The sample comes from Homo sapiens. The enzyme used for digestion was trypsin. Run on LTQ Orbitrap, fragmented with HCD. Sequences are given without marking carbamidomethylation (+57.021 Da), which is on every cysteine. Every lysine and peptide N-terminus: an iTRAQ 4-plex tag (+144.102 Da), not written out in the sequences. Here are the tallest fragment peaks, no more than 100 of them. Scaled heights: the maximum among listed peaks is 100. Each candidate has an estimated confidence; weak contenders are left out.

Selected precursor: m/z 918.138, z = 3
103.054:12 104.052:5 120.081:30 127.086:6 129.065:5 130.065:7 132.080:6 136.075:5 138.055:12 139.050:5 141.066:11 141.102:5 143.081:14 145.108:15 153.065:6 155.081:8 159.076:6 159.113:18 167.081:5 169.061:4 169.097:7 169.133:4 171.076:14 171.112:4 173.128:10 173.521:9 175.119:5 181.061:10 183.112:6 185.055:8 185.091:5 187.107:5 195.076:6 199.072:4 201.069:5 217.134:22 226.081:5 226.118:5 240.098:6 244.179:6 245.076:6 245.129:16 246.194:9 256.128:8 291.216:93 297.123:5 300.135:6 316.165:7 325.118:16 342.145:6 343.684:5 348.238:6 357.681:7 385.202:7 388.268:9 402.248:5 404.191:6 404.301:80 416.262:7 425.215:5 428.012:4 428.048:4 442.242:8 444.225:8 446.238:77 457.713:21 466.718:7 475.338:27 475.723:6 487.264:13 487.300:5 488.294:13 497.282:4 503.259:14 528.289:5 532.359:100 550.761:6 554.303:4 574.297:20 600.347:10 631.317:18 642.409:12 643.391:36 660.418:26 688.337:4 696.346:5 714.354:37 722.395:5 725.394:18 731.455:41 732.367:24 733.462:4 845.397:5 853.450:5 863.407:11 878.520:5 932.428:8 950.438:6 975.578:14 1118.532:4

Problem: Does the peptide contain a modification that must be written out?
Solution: Yes. What should be reported: deamidation on N3.

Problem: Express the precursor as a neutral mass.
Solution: 2751.392 Da; that is (m/z − 1.00728) times 3.

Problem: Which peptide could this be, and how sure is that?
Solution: VSN[Deamidated]GAGTMSVSLVADENPFAQGALK
Confidence: almost certain, 98%

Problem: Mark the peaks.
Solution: 104.052 -> immonium M | 120.081 -> immonium F | 129.065 -> internal GA | 141.066 -> internal GT-H2O | 145.108 -> tag ion | 159.076 -> internal GT | 159.113 -> internal SV-CO | 169.097 -> internal SV-H2O | 171.112 -> internal VA | 187.107 -> internal SV | 217.134 -> internal PF-CO | 244.179 -> b1+ | 245.076 -> internal DE | 245.129 -> internal PF | 291.216 -> y1+ | 316.165 -> internal PFA | 404.301 -> y2+ | 444.225 -> internal PFAQ | 446.238 -> b3+ | 475.338 -> y3+ | 488.294 -> y8++ | 503.259 -> b4+ | 532.359 -> y4+ | 574.297 -> b5+ | 631.317 -> b6+ | 643.391 -> y5-NH3+ | 660.418 -> y5+ | 714.354 -> b7-H2O+ | 731.455 -> y6+ | 732.367 -> b7+ | 845.397 -> b8-H2O+ | 863.407 -> b8+ | 878.520 -> y7+ | 932.428 -> b9-H2O+ | 950.438 -> b9+ | 975.578 -> y8+ | 1118.532 -> b11-H2O+

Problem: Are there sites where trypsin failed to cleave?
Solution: No.